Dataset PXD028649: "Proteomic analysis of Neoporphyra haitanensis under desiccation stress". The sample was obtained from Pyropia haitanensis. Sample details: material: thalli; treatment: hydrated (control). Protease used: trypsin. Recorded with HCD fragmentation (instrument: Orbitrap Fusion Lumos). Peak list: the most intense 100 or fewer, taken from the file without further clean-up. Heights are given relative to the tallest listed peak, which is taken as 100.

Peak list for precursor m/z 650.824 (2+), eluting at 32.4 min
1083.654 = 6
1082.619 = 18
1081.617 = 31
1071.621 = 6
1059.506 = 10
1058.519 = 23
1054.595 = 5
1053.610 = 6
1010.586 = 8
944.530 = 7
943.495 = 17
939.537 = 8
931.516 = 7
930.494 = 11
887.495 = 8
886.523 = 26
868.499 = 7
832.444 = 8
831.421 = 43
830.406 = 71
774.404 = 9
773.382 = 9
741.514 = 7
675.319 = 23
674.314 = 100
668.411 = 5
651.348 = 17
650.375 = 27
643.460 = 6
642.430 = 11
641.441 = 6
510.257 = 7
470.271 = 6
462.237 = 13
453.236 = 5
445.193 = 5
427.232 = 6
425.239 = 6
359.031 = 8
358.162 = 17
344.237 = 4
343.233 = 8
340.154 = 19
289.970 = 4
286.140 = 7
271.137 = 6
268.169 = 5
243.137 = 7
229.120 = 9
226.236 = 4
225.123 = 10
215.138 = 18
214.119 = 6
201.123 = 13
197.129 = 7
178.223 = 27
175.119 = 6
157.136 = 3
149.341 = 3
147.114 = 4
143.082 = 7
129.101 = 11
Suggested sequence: ELDIGVPDETGR
Reliability: 99%
Elemental formula: C54H89N15O22; Calculated monoisotopic mass: 1299.6307 Da; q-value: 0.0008; Neutral mass: 1299.633 Da; Stretches of unproven order: E1-L2, P7-D8, E9-G11
Fragment annotation: y1 = 175.12; int(VP) = 197.13; int(LD-CO) = 201.12; a2 = 215.14; b2-H2O = 225.12; int(LD) = 229.12; b2 = 243.14; int(DIG) = 286.14; b3-H2O = 340.15; b3 = 358.16; b4-H2O = 453.24; y4 = 462.24; b5-H2O = 510.26; y6 = 674.31; y6 13C = 675.32; y7 = 773.38; y8 = 830.41; y9 = 943.50; y10 = 1058.52